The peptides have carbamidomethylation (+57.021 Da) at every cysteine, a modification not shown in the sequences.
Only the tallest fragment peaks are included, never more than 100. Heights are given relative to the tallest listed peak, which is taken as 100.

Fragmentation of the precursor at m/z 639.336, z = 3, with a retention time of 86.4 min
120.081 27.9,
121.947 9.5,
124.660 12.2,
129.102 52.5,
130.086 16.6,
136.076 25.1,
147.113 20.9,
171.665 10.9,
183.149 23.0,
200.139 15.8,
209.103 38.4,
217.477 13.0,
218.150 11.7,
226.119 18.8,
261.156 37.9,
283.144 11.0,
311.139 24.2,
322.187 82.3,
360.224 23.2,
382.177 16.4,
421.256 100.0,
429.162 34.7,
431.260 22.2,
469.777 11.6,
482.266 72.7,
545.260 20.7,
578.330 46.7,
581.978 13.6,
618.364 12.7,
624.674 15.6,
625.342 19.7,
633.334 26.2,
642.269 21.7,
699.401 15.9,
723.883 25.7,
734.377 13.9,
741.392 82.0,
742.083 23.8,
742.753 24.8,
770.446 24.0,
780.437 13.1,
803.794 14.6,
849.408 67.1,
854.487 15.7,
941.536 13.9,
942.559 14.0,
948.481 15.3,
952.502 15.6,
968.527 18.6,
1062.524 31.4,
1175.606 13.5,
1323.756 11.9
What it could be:
1) AHLVPTDDVNIYFAVNK, probability 0.99
Formula: C88H134N22O26; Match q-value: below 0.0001; Stretches of unproven order: A1-H2, P5-D7
Matched peaks:
y1+: 147.113
y2+: 261.156
y3+: 360.224
y4+: 431.260
y5+: 578.330
y6+: 741.392
y8+: 968.527
b2+: 209.103
b3+: 322.187
b4+: 421.256
b7+: 734.377
b8+: 849.408
b9+: 948.481
b10+: 1062.524
b11+: 1175.606
y1-H2O+: 129.102
y1-NH3+: 130.086
parent-H2O+++: 633.334
YF-CO internal: 283.144
YF internal: 311.139
YFA internal: 382.177
PTDD internal: 429.162
PTDDVN internal: 642.269
imm(F): 120.081
imm(Y): 136.076

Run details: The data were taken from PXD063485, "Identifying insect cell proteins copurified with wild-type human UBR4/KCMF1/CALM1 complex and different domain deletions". Organism(s): Trichoplusia ni. Sample conditions: strain: High Five cells; material: purified recombinant human UBR4/KCMF1/CALM1 complex with copurified insect proteins; extract: HisTrap affinity and size-exclusion purification. Protease for the digest: trypsin. The measurements used Orbitrap Exploris 480 as the mass spectrometer and HCD for fragmentation.